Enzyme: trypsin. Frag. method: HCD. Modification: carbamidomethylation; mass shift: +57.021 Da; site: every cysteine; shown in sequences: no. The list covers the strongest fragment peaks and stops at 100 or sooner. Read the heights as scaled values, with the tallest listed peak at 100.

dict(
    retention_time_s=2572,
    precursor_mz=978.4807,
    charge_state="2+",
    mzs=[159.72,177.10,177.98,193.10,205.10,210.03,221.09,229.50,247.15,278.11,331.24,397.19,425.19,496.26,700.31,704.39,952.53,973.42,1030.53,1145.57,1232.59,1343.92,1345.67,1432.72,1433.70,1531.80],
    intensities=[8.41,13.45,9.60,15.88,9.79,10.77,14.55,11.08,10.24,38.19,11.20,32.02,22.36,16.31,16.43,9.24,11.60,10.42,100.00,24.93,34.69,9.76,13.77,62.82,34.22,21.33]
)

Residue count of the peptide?
A total of 18 residues.

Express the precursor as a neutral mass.
1954.947 Da, which is the difference m/z − 1.00728 multiplied by 2.

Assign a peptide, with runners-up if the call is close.
GYGFVSLSDPQDMLDALK - 99%

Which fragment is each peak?
internal GF-CO: 177.10
a2+: 193.10
internal GF: 205.10
b2+: 221.09
internal FV: 247.15
b3+: 278.11
y3+: 331.24
a4+: 397.19
b4+: 425.19
internal PQDMLD: 700.31
y9+: 1030.53
y10+: 1145.57
y11+: 1232.59
y12+: 1345.67
y13+: 1432.72
y14+: 1531.80